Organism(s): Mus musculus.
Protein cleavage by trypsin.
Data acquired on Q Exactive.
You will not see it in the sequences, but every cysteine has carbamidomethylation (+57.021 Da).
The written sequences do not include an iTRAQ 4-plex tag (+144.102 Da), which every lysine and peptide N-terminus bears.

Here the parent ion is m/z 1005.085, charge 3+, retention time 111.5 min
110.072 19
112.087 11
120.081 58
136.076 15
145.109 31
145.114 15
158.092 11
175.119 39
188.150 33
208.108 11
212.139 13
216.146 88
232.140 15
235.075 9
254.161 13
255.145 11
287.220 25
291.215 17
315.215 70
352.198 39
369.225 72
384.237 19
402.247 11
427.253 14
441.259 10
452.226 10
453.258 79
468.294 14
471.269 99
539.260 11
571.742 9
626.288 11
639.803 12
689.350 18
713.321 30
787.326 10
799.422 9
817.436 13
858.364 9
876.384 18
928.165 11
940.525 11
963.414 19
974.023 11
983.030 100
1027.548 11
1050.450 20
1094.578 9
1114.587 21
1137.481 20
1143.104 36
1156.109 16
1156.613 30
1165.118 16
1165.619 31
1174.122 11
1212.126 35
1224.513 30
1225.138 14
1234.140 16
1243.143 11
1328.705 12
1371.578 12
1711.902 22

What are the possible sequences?
RGS[Phospho]FDATGSGFSM[Oxidation]TFSSSSYSSSGYGR (0.99)

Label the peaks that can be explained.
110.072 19 none
112.087 11 R-NH3 immonium
120.081 58 F immonium
136.076 15 Y immonium
145.109 31 tag ion
145.114 15 none
158.092 11 y1-NH3
175.119 39 y1
188.150 33 none
208.108 11 none
212.139 13 none
216.146 88 none
232.140 15 y2
235.075 9 none
254.161 13 none
255.145 11 none
287.220 25 none
291.215 17 none
315.215 70 none
352.198 39 none
369.225 72 none
384.237 19 none
402.247 11 none
427.253 14 b3-H3PO4
441.259 10 none
452.226 10 y4
453.258 79 none
468.294 14 none
471.269 99 none
539.260 11 y5
571.742 9 b10-H2O^2+
626.288 11 y6
639.803 12 none
689.350 18 b5-H3PO4
713.321 30 y7
787.326 10 b5
799.422 9 none
817.436 13 none
858.364 9 b6
876.384 18 y8
928.165 11 none
940.525 11 none
963.414 19 y9
974.023 11 none
983.030 100 none
1027.548 11 none
1050.450 20 y10
1094.578 9 none
1114.587 21 none
1137.481 20 y11
1143.104 36 none
1156.109 16 none
1156.613 30 none
1165.118 16 none
1165.619 31 none
1174.122 11 none
1212.126 35 none
1224.513 30 y12
1225.138 14 none
1234.140 16 none
1243.143 11 none
1328.705 12 none
1371.578 12 y13
1711.902 22 none

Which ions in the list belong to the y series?
y1, y2, y4, y5, y6, y7, y8, y9, y10, y11, y12 and y13.